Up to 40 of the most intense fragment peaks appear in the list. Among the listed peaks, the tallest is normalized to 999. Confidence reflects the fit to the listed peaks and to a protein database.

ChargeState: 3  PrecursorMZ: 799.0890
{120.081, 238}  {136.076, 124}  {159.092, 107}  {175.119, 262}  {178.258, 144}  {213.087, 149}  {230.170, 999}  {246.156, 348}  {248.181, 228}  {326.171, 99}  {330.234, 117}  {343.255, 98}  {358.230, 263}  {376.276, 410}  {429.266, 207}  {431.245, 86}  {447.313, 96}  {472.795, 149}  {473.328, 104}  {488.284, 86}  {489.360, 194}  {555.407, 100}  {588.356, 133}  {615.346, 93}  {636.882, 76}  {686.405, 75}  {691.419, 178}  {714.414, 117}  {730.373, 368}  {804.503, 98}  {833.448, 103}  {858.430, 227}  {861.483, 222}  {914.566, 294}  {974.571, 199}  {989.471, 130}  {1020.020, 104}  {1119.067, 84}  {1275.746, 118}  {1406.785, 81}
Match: [TMT6plex]-QAWDQMMSTLK[TMT6plex]ELEAR
Est. probability: 0.99
Alternatives: -
Theoretical neutral mass: 2394.2441 Da
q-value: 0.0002
Observed mass: 2394.245 Da
Stretches of unproven order: S8-E12, L13-E14
Fragment matches: 159.092 [imm(W)], 175.119 [y1], 230.170 [whole tag], 246.156 [y2], 330.234 [a1], 358.230 [b1], 429.266 [b2], 488.284 [y4], 615.346 [b3], 730.373 [b4], 833.448 [y12^2], 858.430 [b5], 989.471 [b6], 1275.746 [y9], 1406.785 [y10]

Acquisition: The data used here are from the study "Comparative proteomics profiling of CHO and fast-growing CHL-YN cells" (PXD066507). The sample under study is from Cricetulus griseus. The sample: tmt channels: CHO-K1-IgG cells, CHL-YN-IgG cells, lung tissue (triplicates); fraction: 12. Protein cleavage by trypsin. How were the spectra acquired? On Orbitrap Fusion Lumos, using HCD.